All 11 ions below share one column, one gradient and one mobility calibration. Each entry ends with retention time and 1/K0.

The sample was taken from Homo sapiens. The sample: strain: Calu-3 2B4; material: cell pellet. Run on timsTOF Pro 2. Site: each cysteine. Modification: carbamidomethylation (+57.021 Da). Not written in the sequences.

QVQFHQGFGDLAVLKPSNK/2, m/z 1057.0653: 35.4 min, 1/K0 1.249
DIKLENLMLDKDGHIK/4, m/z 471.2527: 35.2 min, 1/K0 0.767
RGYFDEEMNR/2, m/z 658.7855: 21.1 min, 1/K0 0.956
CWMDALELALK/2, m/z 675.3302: 51.8 min, 1/K0 0.981
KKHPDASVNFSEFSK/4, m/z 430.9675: 18.7 min, 1/K0 0.799
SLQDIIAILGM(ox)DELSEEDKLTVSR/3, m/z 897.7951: 54.2 min, 1/K0 1.123
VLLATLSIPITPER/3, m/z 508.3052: 47.9 min, 1/K0 0.852
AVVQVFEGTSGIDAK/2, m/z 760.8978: 36.3 min, 1/K0 1.079
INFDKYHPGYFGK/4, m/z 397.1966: 28.4 min, 1/K0 0.768
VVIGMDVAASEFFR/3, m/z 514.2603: 48.7 min, 1/K0 0.849
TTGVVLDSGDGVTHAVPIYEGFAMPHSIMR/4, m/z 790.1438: 45.3 min, 1/K0 1.074